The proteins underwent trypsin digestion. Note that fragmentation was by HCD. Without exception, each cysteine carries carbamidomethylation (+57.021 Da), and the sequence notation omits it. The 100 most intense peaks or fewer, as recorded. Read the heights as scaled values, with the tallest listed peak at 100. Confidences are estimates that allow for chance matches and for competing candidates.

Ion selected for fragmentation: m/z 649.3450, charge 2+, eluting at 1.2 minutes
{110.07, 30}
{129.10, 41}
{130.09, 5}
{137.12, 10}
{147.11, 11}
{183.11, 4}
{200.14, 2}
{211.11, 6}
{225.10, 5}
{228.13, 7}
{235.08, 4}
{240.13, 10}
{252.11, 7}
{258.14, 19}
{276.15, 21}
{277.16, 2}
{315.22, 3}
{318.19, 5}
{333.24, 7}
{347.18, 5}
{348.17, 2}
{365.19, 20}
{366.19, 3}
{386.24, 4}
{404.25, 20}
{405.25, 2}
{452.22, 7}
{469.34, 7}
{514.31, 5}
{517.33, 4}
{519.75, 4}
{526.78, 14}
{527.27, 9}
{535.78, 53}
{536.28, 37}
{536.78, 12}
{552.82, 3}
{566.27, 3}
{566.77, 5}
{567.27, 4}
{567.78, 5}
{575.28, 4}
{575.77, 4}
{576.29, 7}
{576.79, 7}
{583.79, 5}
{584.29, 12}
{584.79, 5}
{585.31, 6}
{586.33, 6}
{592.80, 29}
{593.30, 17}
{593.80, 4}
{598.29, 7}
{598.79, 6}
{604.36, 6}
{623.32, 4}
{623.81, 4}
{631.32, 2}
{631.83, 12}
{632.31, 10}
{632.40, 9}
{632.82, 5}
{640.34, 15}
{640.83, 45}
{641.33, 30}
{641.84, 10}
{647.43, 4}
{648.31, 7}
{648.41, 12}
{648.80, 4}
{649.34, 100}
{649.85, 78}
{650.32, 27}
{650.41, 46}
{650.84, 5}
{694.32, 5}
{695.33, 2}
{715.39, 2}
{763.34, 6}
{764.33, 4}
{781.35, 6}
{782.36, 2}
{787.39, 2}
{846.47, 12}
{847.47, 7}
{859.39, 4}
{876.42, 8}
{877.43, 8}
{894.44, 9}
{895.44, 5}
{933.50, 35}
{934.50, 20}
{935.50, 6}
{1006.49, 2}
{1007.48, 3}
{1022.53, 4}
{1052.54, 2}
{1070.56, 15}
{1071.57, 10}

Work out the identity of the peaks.
110.07 imm H, 129.10 y1-H2O, 130.09 y1-NH3, 147.11 y1, 200.14 a2, 211.11 b2-NH3, 225.10 int(HS), 228.13 b2, 252.11 int(NH), 258.14 y2-H2O, 276.15 y2, 277.16 y2 M+1, 347.18 b3-H2O, 348.17 b3-NH3, 365.19 b3, 366.19 b3 M+1, 386.24 y3-H2O, 404.25 y3, 405.25 y3 M+1, 452.22 b4, 517.33 y4, 526.78 y9-H2O^2, 527.27 y9-H2O^2 M+1, 535.78 y9^2, 536.28 y9^2 M+1, 536.78 y9^2 M+2, 566.27 b5, 567.78 b10-NH3^2, 576.29 b10^2, 576.79 b10^2 M+1, 583.79 y10-H2O^2, 584.29 y10-NH3^2, 592.80 y10^2, 593.30 y10^2 M+1, 593.80 y10^2 M+2, 604.36 y5, 640.34 prec-H2O^2, 640.83 prec-NH3^2, 641.33 prec-NH3^2 M+1, 641.84 prec-NH3^2 M+2, 649.34 prec^2, 649.85 prec^2 M+1, 694.32 b6, 695.33 b6 M+1, 715.39 y6-NH3, 763.34 b7-H2O, 764.33 b7-NH3, 781.35 b7, 782.36 b7 M+1, 846.47 y7, 847.47 y7 M+1, 876.42 b8-H2O, 877.43 b8-H2O M+1, 894.44 b8, 895.44 b8 M+1, 933.50 y8, 934.50 y8 M+1, 935.50 y8 M+2, 1022.53 b9, 1052.54 y9-H2O, 1070.56 y9, 1071.57 y9 M+1

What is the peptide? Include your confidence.
1) INHSNQSIKEK (confidence 99%)

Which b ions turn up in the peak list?
b2, b3, b4, b5, b6, b7, b8, b9 and b10.

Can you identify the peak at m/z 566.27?
The identity of the m/z 566.27 peak is b5: the first 5 residues (INHSN), charge 1+.